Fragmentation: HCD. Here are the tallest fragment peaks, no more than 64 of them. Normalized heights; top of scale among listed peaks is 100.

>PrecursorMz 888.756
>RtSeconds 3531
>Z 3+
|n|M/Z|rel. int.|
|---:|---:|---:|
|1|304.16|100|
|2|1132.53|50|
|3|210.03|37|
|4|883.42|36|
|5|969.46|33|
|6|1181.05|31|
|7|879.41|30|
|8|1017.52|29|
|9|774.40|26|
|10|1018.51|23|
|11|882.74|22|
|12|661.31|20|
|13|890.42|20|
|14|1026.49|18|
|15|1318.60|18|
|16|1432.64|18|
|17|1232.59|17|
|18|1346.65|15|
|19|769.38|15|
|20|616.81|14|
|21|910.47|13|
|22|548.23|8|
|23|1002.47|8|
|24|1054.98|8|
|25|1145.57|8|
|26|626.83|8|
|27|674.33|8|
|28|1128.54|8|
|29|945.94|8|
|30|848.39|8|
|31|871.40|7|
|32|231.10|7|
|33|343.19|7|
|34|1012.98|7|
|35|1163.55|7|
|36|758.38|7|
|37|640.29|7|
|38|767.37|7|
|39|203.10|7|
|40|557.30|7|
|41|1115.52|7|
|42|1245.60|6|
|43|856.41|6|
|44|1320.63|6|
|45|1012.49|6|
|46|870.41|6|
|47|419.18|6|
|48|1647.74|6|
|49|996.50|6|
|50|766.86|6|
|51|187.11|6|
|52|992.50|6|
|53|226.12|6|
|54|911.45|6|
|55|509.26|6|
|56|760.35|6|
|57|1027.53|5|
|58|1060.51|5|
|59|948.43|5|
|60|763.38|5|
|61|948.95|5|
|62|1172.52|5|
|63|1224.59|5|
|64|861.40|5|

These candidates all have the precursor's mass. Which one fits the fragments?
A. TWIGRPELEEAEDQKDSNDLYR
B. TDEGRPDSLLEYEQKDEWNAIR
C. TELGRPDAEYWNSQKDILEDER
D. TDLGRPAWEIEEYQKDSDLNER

Best fit: C
Matched b and y ions per candidate: 2 for A, 1 for B, 26 for C and 6 for D.

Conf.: 99%
Annotated peaks:
  304.16 y2
  419.18 y3
  548.23 y4
  661.31 y5
  774.40 y6
  1017.52 y8
  509.26 y8^2
  1145.57 y9
  1232.59 y10
  616.81 y10^2
  1346.65 y11
  766.86 y12^2
  848.39 y13^2
  948.43 y15^2
  231.10 b2
  557.30 b5
  769.38 b7
  969.46 b9
  1132.53 b10
  1318.60 b11
  1432.64 b12
  760.35 b13^2
  1647.74 b14
  945.94 b16^2
  1002.47 b17^2
  1181.05 b20^2
  871.40 y7-18
  1128.54 y9-17
  879.41 b15-18^2
  1172.52 b20-17^2
  203.10 a2
  882.74 parent-18^3
  767.37 y12^2 isotope